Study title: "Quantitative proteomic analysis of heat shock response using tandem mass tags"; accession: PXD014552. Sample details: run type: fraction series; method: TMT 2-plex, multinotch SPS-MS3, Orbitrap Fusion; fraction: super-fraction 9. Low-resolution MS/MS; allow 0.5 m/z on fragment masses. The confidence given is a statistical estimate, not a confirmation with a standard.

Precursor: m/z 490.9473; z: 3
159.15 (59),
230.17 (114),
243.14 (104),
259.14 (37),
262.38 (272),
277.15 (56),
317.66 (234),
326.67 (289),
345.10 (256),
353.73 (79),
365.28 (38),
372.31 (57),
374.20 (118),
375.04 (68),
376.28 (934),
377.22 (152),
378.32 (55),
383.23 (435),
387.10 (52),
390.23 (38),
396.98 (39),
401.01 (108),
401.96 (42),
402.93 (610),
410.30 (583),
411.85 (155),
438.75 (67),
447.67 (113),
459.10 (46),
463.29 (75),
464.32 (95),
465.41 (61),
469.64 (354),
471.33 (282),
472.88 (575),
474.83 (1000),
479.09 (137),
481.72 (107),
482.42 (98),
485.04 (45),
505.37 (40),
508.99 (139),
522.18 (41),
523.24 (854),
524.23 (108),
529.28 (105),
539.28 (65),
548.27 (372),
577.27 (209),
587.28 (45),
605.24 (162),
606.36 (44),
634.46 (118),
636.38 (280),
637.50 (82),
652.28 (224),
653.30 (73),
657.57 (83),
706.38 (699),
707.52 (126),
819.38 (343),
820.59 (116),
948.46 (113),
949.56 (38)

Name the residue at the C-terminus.
K = lysine.

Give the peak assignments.
m/z 376.28: y1 +K[+229.1629]
m/z 523.24: y2 +M[+15.9949]
m/z 262.38: y2^2
m/z 652.28: y3 +E
m/z 326.67: y3^2
m/z 383.23: y4^2 +L
m/z 447.67: y5^2 +E
m/z 464.32: b2 +[+229.1629]-SF
m/z 577.27: b3 +I
m/z 706.38: b4 +E
m/z 353.73: b4^2
m/z 819.38: b5 +L
m/z 410.30: b5^2
m/z 948.46: b6 +E
m/z 474.83: b6^2
m/z 548.27: b7^2 +M[+15.9949]
m/z 374.20: y4-18^2
m/z 438.75: y5-18^2
m/z 539.28: b7-18^2
m/z 377.22: y1+i
m/z 524.23: y2+i
m/z 653.30: y3+i
m/z 707.52: b4+i
m/z 949.56: b6+i

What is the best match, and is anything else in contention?
[+229.1629]-SFIELEM[+15.9949]K[+229.1629]
Estimated confidence: secure, 99%

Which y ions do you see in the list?
y1, y2, y3, y4 and y5.

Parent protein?
mRNA-capping enzyme subunit beta (CET1, O13297), residues 302 to 309.

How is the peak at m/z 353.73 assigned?
m/z 353.73: b4^2, the first 4 residues (SFIE), charge 2+.